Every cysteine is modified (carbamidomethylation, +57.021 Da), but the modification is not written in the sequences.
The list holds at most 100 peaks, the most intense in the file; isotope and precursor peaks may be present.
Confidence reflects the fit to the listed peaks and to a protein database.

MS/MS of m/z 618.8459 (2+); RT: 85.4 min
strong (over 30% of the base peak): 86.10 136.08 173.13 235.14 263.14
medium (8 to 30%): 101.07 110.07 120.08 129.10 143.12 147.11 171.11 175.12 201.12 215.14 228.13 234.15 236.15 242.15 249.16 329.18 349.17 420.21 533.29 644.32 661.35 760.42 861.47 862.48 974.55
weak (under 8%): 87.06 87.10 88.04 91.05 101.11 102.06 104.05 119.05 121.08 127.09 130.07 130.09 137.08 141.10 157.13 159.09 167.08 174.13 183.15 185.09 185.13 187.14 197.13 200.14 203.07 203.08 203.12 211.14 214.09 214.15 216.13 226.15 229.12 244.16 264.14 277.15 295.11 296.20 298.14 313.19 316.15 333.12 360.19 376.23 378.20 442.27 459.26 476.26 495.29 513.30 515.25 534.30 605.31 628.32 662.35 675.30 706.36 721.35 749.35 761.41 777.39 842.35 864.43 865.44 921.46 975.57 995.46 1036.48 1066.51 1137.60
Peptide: VYITVQLADSK - 0.99
Mods: none; Chemical formula: C56H93N13O18; Error: +0.9 ppm; Backbone bonds with an ion: 9 of 10; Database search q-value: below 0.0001
Assigned peaks:
136.08 → imm(Y)
235.14 → a2
86.10 → imm(L/I)
263.14 → b2
173.13 → int. TV-CO
861.47 → y8
129.10 → y1-H2O
974.55 → y9
234.15 → y2
420.21 → y4
201.12 → int. TV
533.29 → y5
147.11 → y1
249.16 → int. YI-CO
349.17 → y3
760.42 → y7
242.15 → int. QL
236.15 → a2+i
215.14 → int. IT
862.48 → y8+i
228.13 → int. VQ
329.18 → int. TVQ
661.35 → y6
101.07 → imm(Q)
644.32 → y6-NH3
137.08 → imm(Y)+i
975.57 → y9+i
197.13 → int. IT-H2O
187.14 → int. IT-CO
264.14 → b2+i
442.27 → int. ITVQ
130.09 → y1-NH3
87.10 → imm(L/I)+i
277.15 → int. YI
459.26 → b4-H2O
378.20 → int. YIT
185.13 → int. LA
662.35 → y6+i
313.19 → int. QLA
88.04 → imm(D)
216.13 → y2-H2O
376.23 → b3
157.13 → int. LA-CO
203.07 → int. DS
174.13 → int. TV-CO+i
214.15 → int. QL-CO
200.14 → int. VQ-CO
534.30 → y5+i
101.11 → imm(K)

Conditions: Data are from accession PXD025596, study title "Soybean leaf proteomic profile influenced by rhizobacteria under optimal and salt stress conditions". This sample is of Glycine max origin. Digestion protease: trypsin. Measured on Q Exactive HF.